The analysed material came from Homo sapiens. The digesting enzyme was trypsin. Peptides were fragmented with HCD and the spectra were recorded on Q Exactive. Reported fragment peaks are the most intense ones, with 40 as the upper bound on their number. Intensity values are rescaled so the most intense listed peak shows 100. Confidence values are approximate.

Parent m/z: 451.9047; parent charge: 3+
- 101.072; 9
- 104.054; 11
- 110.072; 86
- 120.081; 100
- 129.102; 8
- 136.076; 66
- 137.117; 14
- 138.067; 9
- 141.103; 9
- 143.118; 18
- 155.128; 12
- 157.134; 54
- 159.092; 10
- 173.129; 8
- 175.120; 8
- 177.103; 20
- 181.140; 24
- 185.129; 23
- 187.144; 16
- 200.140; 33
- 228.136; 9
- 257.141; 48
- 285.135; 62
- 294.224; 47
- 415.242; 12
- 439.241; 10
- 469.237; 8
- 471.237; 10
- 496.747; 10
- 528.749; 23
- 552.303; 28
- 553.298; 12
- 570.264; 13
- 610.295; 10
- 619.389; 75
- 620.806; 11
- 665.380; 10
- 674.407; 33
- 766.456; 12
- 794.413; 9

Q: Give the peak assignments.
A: 181.140 [y1 +R(+6.02)]; 415.242 [y3 +AY]; 552.303 [y4 +H]; 665.380 [y5 +I]; 794.413 [y6 +E]; 471.237 [y7++ +M(+15.99)]; 528.749 [y8++ +D]; 620.806 [y10++ +AL]; 185.129 [b2 +LA]; 496.747 [b9-H2O++]; 157.134 [a2]; 104.054 [immonium M]; 110.072 [immonium H]; 136.076 [immonium Y]

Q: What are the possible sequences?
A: LALDM(+15.99)EIHAYR(+6.02), 99%